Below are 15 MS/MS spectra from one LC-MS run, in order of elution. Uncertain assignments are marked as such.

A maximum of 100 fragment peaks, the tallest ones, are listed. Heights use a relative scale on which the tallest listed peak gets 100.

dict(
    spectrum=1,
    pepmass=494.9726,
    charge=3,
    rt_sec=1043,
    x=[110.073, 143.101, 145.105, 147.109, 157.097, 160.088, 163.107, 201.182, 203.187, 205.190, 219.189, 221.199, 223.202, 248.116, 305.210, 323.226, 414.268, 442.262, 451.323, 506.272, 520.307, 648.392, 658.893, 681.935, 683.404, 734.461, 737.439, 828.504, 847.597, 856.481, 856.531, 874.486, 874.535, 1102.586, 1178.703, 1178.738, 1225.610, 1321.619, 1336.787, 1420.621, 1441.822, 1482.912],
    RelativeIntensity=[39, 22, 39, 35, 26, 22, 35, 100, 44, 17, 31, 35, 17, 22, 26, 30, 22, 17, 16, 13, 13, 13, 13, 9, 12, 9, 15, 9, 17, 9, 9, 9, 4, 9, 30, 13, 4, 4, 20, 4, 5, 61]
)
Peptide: unknown

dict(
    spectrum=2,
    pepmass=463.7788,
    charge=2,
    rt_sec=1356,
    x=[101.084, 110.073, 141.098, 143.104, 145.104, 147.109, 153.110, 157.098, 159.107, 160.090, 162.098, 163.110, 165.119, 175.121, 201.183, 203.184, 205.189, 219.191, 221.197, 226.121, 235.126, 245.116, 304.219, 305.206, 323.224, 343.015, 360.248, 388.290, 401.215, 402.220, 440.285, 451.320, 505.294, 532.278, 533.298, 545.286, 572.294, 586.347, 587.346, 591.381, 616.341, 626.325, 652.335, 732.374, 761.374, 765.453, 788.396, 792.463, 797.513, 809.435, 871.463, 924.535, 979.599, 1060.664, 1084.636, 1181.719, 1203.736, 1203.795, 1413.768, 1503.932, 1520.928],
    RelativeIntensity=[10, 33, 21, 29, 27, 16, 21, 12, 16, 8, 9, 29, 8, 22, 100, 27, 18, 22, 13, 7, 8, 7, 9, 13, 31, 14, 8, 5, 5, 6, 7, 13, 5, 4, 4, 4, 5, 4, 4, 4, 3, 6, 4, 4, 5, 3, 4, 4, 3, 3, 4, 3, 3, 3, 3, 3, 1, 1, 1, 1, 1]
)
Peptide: no reliable match

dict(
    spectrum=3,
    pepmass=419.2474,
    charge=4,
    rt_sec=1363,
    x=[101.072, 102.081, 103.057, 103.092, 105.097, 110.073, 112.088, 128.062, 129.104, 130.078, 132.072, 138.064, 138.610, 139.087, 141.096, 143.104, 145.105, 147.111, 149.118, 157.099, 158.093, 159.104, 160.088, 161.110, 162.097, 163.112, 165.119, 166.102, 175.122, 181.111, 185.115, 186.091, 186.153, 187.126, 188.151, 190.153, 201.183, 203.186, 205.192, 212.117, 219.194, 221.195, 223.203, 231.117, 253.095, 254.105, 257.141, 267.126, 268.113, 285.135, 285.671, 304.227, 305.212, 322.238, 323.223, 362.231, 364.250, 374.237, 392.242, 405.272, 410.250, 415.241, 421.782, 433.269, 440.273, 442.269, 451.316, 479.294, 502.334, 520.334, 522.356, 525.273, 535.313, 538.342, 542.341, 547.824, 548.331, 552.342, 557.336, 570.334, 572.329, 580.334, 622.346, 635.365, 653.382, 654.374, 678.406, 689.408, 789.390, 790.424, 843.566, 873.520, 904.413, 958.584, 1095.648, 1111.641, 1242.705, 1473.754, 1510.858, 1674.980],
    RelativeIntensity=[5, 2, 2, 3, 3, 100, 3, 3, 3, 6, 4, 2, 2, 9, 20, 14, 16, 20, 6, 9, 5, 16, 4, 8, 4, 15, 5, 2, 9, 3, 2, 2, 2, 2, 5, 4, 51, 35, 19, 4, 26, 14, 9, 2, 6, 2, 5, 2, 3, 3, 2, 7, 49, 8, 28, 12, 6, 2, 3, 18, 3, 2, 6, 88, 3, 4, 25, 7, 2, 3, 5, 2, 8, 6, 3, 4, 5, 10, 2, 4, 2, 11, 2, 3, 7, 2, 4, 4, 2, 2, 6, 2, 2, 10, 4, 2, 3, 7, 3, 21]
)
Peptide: none found

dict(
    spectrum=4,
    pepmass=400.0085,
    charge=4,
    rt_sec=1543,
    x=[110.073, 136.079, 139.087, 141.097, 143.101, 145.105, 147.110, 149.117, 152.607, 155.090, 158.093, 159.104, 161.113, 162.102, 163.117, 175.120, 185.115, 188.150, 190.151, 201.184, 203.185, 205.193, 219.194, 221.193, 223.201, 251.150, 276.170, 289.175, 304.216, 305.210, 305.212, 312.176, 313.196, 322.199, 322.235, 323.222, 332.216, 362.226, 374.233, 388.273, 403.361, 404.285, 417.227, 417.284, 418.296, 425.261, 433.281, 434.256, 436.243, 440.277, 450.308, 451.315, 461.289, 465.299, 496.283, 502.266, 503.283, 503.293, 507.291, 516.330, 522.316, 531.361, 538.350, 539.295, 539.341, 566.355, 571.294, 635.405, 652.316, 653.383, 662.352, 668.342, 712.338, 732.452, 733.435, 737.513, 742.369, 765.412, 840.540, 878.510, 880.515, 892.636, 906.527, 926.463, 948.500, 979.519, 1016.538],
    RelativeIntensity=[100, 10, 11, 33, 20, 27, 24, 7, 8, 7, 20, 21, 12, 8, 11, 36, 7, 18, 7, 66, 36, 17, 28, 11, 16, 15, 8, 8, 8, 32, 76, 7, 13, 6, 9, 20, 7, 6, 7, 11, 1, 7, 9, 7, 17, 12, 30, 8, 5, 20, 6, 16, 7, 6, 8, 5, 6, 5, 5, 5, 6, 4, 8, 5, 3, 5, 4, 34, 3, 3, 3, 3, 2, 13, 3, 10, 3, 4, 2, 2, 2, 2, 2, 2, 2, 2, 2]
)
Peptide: (+304.21)-QK(+304.21)PPIIHR (0.90)
Elemental formula: C59[13C]14H125N21[15N]2O16; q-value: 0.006
Matched peaks: 110.073 = imm(H) | 158.093 = y1-17 | 175.120 = y1 | 305.212 = tag ion | 312.176 = y2 | 425.261 = y3 | 433.281 = b2^2+ | 461.289 = PIIH internal | 538.350 = y4 | 635.405 = y5 | 732.452 = y6

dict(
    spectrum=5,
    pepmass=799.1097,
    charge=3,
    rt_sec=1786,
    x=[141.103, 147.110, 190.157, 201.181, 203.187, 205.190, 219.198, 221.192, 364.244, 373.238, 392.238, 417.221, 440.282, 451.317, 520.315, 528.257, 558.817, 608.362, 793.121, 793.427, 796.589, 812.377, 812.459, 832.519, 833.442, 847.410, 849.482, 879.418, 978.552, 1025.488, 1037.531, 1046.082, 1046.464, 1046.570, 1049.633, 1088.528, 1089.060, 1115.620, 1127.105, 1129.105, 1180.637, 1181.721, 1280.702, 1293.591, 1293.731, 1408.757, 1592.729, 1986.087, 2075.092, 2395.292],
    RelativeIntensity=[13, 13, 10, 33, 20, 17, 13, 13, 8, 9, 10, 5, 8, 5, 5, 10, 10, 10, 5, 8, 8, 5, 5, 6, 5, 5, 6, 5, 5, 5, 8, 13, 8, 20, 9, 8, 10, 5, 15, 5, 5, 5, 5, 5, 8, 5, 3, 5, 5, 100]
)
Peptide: unknown

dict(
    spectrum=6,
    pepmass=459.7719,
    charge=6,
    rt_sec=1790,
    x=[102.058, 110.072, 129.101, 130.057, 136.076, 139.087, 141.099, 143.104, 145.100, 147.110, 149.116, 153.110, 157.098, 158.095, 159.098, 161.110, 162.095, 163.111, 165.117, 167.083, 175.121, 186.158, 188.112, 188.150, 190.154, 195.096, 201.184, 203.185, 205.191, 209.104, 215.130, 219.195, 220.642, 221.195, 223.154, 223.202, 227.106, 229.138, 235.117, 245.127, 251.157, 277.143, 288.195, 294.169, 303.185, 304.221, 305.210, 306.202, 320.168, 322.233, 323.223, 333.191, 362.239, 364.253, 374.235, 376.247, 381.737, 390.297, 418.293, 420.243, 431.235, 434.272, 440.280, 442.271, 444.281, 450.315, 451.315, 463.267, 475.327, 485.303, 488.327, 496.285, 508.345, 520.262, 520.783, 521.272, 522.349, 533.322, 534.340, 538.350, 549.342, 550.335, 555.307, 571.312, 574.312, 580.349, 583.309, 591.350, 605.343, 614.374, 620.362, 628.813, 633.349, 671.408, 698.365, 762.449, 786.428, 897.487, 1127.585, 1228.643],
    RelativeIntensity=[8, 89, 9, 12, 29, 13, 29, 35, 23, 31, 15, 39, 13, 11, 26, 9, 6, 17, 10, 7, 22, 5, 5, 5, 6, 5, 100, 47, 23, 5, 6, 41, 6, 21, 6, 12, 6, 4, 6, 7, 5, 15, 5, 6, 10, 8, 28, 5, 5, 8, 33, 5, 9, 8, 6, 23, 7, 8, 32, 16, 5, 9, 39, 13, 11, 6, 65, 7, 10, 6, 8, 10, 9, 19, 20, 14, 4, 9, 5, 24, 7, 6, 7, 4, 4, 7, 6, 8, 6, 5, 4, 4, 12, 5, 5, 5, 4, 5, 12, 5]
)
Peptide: unknown

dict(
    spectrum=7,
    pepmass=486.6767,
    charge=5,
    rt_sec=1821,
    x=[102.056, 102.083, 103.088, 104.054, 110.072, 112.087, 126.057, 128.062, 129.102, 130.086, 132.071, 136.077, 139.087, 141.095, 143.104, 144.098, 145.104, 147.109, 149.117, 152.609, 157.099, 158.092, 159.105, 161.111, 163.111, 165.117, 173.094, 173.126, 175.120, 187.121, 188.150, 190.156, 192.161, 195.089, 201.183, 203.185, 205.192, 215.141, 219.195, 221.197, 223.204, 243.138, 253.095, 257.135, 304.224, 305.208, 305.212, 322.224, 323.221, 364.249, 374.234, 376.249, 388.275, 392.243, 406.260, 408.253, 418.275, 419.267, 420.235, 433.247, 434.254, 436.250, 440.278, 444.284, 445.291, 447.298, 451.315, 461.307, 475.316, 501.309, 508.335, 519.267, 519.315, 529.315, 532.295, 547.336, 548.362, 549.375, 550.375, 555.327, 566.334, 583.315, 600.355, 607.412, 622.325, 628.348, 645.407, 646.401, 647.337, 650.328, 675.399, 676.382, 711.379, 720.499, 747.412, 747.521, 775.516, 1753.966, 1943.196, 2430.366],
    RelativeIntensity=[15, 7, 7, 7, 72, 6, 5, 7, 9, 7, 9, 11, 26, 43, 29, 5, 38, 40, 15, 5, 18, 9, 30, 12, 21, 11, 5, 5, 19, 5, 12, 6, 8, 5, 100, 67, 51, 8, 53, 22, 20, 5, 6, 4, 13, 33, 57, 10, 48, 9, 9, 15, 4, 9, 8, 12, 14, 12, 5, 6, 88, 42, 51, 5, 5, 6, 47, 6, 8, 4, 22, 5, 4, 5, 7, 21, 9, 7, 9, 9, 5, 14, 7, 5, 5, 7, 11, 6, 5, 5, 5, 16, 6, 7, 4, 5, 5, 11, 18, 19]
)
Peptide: not identified

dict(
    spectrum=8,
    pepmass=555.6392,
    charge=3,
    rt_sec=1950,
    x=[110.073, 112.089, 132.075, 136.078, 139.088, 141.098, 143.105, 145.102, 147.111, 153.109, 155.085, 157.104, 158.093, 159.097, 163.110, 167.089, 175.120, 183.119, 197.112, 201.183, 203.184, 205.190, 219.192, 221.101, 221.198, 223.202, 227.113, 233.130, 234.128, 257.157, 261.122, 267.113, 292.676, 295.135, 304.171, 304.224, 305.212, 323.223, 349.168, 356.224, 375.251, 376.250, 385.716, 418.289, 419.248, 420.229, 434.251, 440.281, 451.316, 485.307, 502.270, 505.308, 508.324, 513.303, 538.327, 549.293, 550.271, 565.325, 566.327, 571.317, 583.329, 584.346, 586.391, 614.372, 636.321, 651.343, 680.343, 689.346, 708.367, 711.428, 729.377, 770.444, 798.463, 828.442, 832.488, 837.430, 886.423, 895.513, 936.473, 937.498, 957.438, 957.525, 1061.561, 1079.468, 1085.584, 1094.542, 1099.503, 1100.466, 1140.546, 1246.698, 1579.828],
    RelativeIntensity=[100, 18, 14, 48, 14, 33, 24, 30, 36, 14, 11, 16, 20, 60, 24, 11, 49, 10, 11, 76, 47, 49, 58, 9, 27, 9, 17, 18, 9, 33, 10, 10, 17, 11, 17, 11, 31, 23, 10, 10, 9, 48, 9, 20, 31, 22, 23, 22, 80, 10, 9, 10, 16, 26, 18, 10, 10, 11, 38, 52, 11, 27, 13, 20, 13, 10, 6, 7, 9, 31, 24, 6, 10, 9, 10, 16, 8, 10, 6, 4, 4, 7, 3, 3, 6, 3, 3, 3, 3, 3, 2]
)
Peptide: unassigned

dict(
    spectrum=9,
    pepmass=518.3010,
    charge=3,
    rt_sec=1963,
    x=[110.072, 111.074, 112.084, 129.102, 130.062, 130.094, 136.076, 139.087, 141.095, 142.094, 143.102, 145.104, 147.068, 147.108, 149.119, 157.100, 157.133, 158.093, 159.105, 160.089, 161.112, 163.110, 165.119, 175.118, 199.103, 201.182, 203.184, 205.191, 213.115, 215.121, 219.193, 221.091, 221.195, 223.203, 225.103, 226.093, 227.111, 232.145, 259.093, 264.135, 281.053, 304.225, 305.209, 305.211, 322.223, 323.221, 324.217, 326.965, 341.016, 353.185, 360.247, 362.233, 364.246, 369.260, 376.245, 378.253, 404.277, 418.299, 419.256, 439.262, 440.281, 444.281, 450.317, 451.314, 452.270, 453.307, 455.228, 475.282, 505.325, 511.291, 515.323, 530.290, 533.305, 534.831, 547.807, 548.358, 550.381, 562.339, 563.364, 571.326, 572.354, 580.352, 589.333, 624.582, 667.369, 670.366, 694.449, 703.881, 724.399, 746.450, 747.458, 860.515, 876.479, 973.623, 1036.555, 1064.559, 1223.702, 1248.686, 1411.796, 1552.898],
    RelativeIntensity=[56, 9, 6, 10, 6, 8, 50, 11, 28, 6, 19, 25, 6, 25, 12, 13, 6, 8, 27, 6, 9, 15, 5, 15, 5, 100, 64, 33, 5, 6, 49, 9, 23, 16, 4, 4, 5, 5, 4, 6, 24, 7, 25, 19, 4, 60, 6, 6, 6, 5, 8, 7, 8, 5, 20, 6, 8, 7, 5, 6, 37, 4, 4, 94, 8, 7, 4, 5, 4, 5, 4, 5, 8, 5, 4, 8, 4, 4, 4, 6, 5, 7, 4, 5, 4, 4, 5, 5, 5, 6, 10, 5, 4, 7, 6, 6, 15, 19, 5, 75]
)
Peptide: none found

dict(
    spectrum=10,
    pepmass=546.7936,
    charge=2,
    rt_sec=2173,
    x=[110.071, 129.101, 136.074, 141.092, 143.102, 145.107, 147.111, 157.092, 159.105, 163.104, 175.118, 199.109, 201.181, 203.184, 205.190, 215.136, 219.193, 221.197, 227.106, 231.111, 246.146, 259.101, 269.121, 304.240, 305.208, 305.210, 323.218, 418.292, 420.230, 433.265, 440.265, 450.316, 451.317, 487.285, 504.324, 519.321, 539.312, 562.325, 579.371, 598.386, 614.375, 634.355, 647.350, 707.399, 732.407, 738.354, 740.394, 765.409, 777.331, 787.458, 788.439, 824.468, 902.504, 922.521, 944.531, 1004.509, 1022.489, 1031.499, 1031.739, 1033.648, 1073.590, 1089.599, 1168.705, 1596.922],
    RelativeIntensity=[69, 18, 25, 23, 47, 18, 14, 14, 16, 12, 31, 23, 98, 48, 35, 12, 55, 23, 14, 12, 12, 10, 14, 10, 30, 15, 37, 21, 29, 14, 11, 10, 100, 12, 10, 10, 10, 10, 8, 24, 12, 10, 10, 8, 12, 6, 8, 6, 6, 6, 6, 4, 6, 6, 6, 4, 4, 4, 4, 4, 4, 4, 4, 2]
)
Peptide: no peptide assigned

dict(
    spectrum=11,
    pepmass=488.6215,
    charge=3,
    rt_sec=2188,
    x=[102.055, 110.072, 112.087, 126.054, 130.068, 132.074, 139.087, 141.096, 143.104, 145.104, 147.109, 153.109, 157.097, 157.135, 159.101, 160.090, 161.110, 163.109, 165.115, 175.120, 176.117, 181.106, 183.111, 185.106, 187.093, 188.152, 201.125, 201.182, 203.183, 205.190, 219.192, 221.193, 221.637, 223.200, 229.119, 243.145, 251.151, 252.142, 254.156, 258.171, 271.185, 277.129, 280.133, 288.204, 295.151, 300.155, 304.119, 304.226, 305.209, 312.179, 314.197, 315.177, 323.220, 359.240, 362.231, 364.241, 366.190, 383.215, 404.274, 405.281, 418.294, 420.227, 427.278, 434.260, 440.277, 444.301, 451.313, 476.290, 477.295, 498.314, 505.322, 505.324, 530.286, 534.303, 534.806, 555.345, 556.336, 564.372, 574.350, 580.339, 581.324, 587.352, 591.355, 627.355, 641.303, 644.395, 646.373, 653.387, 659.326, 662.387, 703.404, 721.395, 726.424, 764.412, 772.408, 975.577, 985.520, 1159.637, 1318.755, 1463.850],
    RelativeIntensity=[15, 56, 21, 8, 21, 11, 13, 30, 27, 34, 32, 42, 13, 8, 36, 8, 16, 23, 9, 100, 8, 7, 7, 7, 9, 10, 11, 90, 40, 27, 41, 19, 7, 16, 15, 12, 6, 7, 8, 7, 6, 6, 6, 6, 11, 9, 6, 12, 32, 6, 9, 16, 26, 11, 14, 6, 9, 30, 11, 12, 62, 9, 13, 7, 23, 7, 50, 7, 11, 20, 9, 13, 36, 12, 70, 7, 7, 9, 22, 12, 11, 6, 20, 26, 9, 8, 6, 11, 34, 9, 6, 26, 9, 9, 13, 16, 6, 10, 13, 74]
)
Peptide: (+304.21)-LSSEVEALRR (0.95)
Elemental formula: C55[13C]7H110N19[15N]O20; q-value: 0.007
Matched peaks: 102.055 = imm(E) | 112.087 = imm(R-17) | 175.120 = y1 | 258.171 = y4^2+ | 305.209 = tag ion | 314.197 = y2-17 | 418.294 = b1 | 427.278 = y3-17 | 444.301 = y3 | 498.314 = y4-17 | 505.324 = b2 | 564.372 = a3 | 574.350 = b3-18 | 627.355 = y5-17 | 644.395 = y5 | 703.404 = b4-18 | 721.395 = b4 | 726.424 = y6-17

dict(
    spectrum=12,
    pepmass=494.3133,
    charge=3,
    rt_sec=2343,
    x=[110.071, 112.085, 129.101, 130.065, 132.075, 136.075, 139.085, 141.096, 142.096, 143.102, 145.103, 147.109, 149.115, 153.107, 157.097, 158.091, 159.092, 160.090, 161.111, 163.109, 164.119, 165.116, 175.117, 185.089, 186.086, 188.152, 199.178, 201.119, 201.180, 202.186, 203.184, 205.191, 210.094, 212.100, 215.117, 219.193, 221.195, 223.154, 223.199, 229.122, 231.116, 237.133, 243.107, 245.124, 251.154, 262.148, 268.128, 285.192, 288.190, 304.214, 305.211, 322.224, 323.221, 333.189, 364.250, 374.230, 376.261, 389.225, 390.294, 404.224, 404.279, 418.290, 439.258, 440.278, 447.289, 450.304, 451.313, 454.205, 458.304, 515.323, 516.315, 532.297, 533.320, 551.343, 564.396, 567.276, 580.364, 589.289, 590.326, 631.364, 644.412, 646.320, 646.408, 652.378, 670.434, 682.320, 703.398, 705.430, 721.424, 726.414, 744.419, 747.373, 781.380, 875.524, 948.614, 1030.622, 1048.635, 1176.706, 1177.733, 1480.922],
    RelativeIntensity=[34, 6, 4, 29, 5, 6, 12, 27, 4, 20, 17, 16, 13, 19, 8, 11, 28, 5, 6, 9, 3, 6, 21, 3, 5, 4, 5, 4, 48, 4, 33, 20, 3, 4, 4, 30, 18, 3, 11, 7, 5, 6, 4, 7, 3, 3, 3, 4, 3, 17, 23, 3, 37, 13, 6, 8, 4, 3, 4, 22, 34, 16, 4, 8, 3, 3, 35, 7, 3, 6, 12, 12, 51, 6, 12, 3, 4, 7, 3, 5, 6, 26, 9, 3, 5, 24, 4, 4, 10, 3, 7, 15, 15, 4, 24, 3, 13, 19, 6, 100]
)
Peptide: (+304.21)-IDLLDRK(+304.21) (0.55); or none of these (0.45)
Matched peaks: 112.085 = imm(R-17) | 304.214 = y2^2+ | 305.211 = tag ion | 390.294 = a1 | 418.290 = b1 | 451.313 = y1 | 533.320 = b2 | 646.408 = b3 | 705.430 = y3-17 | 948.614 = y5 | 1030.622 = b6 | 1480.922 = parent

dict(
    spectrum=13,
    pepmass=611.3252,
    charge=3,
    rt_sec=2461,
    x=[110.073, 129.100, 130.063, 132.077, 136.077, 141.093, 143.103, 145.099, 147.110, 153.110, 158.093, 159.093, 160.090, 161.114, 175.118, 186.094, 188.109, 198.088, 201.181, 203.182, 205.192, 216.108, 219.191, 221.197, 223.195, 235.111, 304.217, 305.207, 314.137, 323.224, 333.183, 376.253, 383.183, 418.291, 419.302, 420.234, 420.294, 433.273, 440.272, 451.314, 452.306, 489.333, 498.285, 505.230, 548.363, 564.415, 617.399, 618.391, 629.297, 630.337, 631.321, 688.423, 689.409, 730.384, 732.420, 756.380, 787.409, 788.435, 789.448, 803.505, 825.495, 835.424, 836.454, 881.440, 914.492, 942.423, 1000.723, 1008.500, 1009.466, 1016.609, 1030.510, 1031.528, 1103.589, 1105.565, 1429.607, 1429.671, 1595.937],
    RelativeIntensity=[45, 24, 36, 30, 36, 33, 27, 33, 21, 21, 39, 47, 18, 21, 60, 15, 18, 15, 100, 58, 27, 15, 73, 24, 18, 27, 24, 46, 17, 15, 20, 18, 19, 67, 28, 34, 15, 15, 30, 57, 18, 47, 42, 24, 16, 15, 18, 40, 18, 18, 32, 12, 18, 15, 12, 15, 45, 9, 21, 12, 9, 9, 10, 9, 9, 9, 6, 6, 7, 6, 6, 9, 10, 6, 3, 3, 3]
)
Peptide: unidentified

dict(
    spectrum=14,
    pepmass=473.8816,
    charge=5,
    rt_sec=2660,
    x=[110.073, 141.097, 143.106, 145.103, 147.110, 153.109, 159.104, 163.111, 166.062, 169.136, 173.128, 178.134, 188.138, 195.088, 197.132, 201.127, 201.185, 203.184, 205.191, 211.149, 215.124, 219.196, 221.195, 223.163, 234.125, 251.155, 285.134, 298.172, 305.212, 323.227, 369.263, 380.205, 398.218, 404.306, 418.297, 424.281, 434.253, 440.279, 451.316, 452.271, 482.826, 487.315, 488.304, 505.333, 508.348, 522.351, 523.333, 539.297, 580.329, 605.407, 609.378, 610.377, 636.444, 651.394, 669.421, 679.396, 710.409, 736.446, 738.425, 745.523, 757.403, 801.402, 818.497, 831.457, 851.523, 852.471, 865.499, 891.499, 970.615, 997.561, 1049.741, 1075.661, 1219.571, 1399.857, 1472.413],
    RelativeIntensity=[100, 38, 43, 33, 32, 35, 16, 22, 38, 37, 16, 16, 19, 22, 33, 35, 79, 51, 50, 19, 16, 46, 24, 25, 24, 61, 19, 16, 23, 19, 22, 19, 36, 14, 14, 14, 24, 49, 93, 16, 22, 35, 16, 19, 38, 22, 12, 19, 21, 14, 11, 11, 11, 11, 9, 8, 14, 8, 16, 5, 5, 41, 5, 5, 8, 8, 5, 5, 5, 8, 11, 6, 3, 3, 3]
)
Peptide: unknown

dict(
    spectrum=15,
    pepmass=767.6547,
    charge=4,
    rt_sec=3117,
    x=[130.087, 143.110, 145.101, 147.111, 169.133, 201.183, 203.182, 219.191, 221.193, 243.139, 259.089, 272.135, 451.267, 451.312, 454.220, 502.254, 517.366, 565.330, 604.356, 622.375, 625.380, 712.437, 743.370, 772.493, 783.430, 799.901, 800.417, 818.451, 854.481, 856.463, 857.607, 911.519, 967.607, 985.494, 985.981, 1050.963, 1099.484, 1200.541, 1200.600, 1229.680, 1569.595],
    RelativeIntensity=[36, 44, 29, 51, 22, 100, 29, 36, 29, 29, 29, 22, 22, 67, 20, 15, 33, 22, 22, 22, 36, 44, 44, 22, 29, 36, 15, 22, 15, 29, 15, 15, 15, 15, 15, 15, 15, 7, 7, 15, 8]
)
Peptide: (+304.21)-C(+45.99)PARPPPSGSQGLLEEMLAASSSK(+304.21) (0.85); or none of these (0.15)
Elemental formula: C116[13C]14H219N35[15N]2O41S3; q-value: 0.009
Matched peaks: 451.312 = y1 | 625.380 = y3 | 743.370 = b12^2+ | 783.430 = y12-17^2+ | 799.901 = b13^2+ | 854.481 = y6 | 856.463 = b14^2+ | 985.494 = b16^2+

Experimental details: The specimen is from Homo sapiens. Conditions of this sample: strain: Calu-3; material: cells. Proteins were subjected to digestion with trypsin. Data acquired on TripleTOF 5600.